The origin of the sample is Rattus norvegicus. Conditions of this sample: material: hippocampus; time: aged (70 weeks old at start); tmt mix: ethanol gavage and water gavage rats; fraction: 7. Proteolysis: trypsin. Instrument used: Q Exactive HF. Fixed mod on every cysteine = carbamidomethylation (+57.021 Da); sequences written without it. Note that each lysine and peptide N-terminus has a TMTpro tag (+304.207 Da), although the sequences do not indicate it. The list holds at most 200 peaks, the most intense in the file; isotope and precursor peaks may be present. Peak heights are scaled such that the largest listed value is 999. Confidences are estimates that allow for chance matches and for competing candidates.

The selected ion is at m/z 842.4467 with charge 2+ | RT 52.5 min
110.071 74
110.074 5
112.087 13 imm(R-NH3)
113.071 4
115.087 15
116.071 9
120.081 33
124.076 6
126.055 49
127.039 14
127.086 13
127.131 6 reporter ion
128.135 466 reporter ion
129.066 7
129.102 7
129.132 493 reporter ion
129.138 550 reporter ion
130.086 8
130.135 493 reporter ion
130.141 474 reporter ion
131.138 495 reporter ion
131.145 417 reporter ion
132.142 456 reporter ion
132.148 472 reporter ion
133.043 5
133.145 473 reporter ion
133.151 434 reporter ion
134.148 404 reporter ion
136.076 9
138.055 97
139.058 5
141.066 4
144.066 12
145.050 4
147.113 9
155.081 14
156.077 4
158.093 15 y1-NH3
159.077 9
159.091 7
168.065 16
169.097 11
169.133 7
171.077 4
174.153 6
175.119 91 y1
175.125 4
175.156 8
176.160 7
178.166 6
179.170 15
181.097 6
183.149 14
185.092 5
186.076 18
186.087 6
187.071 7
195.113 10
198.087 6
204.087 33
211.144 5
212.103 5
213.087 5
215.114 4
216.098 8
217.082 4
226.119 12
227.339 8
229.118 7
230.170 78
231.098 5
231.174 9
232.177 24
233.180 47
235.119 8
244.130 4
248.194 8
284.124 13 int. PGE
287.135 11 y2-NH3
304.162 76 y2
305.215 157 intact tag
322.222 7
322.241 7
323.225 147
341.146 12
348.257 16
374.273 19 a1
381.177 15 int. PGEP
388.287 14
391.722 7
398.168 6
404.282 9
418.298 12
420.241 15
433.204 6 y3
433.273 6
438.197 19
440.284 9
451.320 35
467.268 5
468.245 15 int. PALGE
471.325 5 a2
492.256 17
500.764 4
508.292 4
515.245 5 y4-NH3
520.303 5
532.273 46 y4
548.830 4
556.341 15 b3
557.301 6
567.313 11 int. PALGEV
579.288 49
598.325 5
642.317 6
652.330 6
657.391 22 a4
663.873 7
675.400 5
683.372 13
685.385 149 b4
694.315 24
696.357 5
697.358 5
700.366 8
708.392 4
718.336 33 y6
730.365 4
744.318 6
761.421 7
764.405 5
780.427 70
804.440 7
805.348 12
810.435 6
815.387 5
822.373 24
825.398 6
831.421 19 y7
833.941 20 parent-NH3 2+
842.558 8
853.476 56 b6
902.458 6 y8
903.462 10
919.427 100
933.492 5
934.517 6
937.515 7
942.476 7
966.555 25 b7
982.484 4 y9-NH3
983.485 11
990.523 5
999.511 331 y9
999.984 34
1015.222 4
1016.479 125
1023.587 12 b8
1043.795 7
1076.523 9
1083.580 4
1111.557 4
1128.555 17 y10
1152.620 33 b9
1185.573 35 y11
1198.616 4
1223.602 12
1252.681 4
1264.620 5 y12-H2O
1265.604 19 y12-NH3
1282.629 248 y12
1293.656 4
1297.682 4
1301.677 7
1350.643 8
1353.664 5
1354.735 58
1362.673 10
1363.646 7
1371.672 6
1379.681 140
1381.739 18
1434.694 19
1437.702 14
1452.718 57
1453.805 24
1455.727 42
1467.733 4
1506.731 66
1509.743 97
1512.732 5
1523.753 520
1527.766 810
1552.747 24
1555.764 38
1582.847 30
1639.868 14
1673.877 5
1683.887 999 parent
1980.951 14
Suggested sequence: PPGEPALGEVEER, secure, 99%
Molecular formula: C67[13C]7H119N17[15N]2O25; Calculated mass: 1682.8800 Da; Mass error: -0.7 ppm; Matched intensity: 68%; Neutral mass: 1682.879 Da; Termini: one end was not made by the enzyme